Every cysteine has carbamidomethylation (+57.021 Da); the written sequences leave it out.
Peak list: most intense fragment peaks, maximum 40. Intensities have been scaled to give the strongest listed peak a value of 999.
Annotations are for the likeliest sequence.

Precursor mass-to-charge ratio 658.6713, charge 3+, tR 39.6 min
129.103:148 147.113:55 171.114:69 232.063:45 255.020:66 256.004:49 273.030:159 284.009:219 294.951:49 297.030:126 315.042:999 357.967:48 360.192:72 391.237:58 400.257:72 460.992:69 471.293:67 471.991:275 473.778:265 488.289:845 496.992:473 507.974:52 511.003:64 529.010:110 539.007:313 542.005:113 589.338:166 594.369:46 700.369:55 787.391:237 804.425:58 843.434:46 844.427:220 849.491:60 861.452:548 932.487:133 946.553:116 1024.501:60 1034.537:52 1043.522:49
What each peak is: 147.113 y1 +K, 391.237 y3 +PF, 488.289 y4 +P, 589.338 y5 +T, 804.425 y7 +SQ, 861.452 y8 +G, 932.487 y9 +A, 400.257 b4, 471.293 b5 +A, 787.391 b8 +NSD, 844.427 b9 +G, 129.103 y1-H2O, 700.369 y6-NH3, 843.434 y8-H2O, 1024.501 b11-H2O
Ranking:
#1 KASIANSDGPTAGSQTPPFK (confident, 99%)
Mods: none; Elemental formula: C85H136N24O30; Calculated mass: 1972.9854 Da; Mass error: +3.4 ppm; From protein: Phosphatase and actin regulator 2 (PHACTR2, O75167); Residues: 10-29; Species: Homo sapiens; Order taken from the database: K1-I4, N6-D8, P10-T11, S14-Q15, P18-F19

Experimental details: The sample under study is from Homo sapiens. Method used for fragmentation: HCD.